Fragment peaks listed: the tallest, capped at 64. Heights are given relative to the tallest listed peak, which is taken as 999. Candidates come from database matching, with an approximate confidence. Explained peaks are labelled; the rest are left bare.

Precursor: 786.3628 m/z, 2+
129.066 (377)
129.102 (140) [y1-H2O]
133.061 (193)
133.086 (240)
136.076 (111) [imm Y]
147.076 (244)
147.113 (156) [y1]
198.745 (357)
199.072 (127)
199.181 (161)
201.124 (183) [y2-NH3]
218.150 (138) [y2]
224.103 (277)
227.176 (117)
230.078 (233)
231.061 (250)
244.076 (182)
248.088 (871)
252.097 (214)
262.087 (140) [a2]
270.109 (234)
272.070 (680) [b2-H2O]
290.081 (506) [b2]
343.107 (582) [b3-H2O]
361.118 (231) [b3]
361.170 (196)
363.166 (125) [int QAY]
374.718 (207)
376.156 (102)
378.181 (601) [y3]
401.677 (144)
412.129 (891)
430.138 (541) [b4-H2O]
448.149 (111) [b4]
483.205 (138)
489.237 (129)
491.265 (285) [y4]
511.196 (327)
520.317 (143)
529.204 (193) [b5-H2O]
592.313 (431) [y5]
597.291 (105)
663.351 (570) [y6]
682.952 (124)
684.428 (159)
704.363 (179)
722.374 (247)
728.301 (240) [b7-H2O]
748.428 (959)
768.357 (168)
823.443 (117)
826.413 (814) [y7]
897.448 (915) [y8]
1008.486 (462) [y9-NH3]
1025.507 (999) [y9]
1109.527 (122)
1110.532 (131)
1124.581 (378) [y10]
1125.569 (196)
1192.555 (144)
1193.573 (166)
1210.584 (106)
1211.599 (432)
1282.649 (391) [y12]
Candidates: {"EC(+57.02)ASVQAYATLC(+57.02)AK": "confident"}
PTMs: carbamidomethylation on C2 and carbamidomethylation on C12
Chemical formula: C65H106N18O23S2
Calculated monoisotopic mass: 1570.7120 Da
Neutral mass: 1570.711 Da

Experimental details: The sample comes from Mus musculus. The sample: strain: C57BL/6N; material: colonic mucus, MUC2 gel band; genotype: wild type. Enzymatic digestion was performed using trypsin. The instrument in this experiment was Q Exactive HF; ions were fragmented by HCD.